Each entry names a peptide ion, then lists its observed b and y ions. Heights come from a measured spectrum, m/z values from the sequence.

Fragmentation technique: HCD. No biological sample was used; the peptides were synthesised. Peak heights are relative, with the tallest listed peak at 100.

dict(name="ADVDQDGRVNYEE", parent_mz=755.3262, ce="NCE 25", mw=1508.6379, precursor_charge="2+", masses=[148.060,187.071,277.103,286.140,401.167,440.166,529.225,535.747,554.209,555.247,612.760,617.278,644.252,653.278,662.294,681.800,701.274,719.808,809.379,857.375,866.400,956.443,981.427,1070.486,1109.486,1224.513,1233.549,1323.581,1362.592], heights=[22,27,31,36,39,27,27,13,10,11,14,25,5,11,42,40,2,2,9,21,20,27,100,37,39,72,37,6,9], ion=["y1","b2","y2","b3","b4","y3","b5","b10^2","y4","y9^2","y10^2","b11^2","b6","y5","y11^2","b12^2","b7","y12^2","y6","b8","y7","b9","y8","b10","y9","y10","b11","y11","b12"])

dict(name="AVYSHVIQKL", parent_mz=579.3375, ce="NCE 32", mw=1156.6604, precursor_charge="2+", masses=[132.102,171.113,260.197,334.176,369.237,388.255,412.753,421.208,494.285,501.340,513.790,543.819,558.267,600.408,657.336,737.467,770.420,824.499,898.478,987.562,1026.573], heights=[11,63,90,14,23,18,20,6,59,32,4,12,55,25,100,41,71,51,50,78,4], ion=["y1","b2","y2","b3","y6^2","y3","y7^2","b4","y8^2","y4","b9^2","y9^2","b5","y5","b6","y6","b7","y7","b8","y8","b9"])

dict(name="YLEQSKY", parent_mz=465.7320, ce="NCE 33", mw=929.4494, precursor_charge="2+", masses=[182.081,277.155,310.176,397.208,406.197,525.267,654.309,767.393], heights=[55,40,56,68,5,30,100,53], ion=["y1","b2","y2","y3","b3","y4","y5","y6"])

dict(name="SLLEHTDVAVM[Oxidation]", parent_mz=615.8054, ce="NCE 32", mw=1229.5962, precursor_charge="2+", masses=[166.053,201.123,265.122,314.207,336.159,483.748,580.309,681.357,796.384,895.452,966.489,1030.487,1065.557], heights=[100,10,26,1,2,2,8,6,19,23,51,2,17], ion=["y1","b2","y2","b3","y3","b9^2","b5","b6","b7","b8","b9","y9","b10"])

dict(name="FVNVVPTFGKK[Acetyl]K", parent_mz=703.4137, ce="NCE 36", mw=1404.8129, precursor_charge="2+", masses=[147.113,247.144,317.218,361.187,424.255,445.313,460.255,502.335,559.324,630.361,649.403,750.451,847.504,946.572,1045.641,1159.683], heights=[5,28,15,75,7,5,22,12,2,4,13,8,100,23,4,9], ion=["y1","b2","y2","b3","y7^2","y3","b4","y4","b5","b11^2","y5","y6","y7","y8","y9","y10"])

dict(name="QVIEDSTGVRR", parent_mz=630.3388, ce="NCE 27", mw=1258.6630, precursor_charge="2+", masses=[175.119,228.134,338.198,341.218,395.712,470.261,516.775,543.283,566.309,585.288,675.390,790.417,919.459,1032.543,1085.559], heights=[65,53,100,10,45,13,25,8,11,32,97,26,21,34,38], ion=["y1","b2","y6^2","b3","y7^2","b4","y9^2","b10^2","y10^2","b5","y6","y7","y8","y9","b10"])

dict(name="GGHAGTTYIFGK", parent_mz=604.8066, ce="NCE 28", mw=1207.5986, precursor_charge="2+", masses=[147.113,204.134,252.109,323.146,351.203,373.167,380.168,429.709,464.287,481.215,547.785,576.296,582.263,627.350,745.326,829.445,858.410,886.467,957.504,1005.479,1062.500], heights=[14,55,100,63,74,2,11,2,14,8,95,10,7,7,23,10,33,78,65,16,5], ion=["y1","y2","b3","b4","y3","b8^2","b5","b9^2","y4","b6","y10^2","y11^2","b7","y5","b8","y7","b9","y8","y9","b10","b11"])

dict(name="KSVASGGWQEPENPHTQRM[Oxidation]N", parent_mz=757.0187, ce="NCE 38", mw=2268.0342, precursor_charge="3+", masses=[133.061,216.134,280.096,315.203,386.240,387.201,401.685,436.197,450.211,451.230,473.272,507.233,515.751,564.256,587.315,620.280,665.304,773.394,802.362,899.415,901.453,1013.458,1030.495,1142.501,1239.553], heights=[29,46,11,37,46,20,57,26,46,6,20,6,6,37,54,34,86,63,34,100,40,34,51,9,34], ion=["y1","b2","y2","b3","b4","b8^2","y6^2","y3","y7^2","b9^2","b5","y8^2","b10^2","y4","b7","y10^2","y5","b8","y6","y7","b9","y8","b10","y9","y10"])

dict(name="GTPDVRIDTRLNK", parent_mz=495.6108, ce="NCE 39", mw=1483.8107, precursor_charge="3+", masses=[131.081,147.113,159.076,261.156,316.198,374.240,508.304,557.838,615.352,631.389,663.878,714.402,746.416,854.437,859.500], heights=[37,10,19,3,30,2,2,100,33,25,39,1,3,2,4], ion=["y2^2","y1","b2","y2","y5^2","y3","y8^2","y9^2","y10^2","y5","y11^2","y12^2","y6","b8","y7"])